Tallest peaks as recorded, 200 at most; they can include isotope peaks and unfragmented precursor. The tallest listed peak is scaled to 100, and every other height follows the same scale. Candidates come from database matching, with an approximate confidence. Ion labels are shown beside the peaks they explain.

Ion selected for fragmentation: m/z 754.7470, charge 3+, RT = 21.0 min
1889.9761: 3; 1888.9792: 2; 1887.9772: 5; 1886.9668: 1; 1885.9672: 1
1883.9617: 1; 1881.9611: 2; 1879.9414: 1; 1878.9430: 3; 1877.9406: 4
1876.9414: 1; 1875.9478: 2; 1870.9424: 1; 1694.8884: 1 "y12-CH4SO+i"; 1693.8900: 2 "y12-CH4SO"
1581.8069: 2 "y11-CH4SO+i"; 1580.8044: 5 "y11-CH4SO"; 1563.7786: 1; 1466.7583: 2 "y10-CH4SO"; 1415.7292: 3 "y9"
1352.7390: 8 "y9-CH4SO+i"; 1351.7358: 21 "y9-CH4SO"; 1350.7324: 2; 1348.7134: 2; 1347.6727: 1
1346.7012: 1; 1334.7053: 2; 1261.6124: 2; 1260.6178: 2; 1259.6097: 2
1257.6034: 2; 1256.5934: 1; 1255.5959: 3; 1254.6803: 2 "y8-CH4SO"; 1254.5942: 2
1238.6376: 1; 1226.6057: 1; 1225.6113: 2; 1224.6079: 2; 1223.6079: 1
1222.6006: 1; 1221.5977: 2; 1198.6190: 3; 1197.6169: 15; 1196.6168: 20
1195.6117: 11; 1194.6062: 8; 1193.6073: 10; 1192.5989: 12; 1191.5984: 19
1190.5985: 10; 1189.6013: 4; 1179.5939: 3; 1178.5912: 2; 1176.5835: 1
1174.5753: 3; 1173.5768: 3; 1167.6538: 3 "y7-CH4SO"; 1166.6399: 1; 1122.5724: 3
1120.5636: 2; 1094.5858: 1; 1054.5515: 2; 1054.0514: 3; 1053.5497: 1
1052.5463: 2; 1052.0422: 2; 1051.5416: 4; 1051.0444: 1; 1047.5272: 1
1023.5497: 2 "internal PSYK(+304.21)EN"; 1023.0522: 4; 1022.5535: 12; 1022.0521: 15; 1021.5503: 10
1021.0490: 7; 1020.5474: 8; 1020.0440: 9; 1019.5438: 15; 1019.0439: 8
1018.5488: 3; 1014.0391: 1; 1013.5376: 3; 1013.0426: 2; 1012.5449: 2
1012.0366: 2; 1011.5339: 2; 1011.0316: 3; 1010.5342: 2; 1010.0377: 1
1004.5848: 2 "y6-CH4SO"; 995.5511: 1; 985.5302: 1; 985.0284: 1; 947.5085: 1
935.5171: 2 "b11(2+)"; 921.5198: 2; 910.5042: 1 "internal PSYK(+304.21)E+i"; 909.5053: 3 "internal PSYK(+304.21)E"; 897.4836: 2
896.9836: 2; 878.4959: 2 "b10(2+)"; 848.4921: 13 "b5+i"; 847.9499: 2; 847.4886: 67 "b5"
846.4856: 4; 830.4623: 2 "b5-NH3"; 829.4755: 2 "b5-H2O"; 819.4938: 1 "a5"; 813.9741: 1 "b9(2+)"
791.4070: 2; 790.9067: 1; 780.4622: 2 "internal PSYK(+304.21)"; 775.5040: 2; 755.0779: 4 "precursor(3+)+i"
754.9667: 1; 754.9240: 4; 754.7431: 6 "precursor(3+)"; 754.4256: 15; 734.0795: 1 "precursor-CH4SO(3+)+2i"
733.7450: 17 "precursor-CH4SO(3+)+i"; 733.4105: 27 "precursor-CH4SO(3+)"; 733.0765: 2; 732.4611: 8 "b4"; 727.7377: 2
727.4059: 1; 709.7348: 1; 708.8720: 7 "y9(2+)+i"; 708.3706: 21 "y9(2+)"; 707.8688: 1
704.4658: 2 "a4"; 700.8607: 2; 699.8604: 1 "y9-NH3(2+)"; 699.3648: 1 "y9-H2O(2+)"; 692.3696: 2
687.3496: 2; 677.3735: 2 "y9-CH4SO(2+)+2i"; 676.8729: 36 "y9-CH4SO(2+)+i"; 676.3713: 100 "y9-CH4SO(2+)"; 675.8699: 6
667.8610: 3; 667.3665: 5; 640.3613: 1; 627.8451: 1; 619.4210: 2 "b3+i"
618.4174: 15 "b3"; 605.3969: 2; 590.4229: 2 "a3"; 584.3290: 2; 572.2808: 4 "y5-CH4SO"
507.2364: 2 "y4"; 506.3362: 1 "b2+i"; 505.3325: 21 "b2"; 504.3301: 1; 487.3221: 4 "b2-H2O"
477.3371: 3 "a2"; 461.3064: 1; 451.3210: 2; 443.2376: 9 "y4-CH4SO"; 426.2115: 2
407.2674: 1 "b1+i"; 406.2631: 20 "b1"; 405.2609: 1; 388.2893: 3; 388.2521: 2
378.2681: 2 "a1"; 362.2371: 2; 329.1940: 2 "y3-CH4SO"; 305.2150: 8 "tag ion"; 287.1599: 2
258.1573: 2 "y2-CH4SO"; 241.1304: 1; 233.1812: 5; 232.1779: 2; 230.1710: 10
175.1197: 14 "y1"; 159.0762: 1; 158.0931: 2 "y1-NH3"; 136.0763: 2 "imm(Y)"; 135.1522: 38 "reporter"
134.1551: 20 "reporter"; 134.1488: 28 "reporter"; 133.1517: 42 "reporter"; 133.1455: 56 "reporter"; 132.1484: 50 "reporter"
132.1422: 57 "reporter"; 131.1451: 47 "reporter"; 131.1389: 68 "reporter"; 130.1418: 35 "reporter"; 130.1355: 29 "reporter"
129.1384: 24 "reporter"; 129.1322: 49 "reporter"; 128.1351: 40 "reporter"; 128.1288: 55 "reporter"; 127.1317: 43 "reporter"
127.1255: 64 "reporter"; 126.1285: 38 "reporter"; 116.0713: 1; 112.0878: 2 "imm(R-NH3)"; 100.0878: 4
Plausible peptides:
* (+304.21)-TVINDPSYK(+304.21)ENAM(+15.99)R | 99%
Modified residues: a TMTpro tag on the N-terminus, a TMTpro tag on K9 and oxidation on M13 | Molecular formula: C85[13C]14H162N22[15N]4O31S | Calculated monoisotopic mass: 2261.1971 Da | Precursor mass error: +9.7 ppm | Share of listed intensity explained: 75% | Cleavages seen: 9 of 13 | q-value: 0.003 | Source protein: UDP-glucuronosyltransferase (Ugt2b1, Q8R084) | Protein's organism: Mus musculus | Precursor neutral mass: 2261.219 Da | Stretches of unproven order: P6-K9, A12-M13

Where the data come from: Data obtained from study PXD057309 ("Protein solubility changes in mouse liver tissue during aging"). The sample was prepared from Mus musculus. Proteins were proteolysed with trypsin. Which instrument and fragmentation? Orbitrap Exploris 480 and HCD.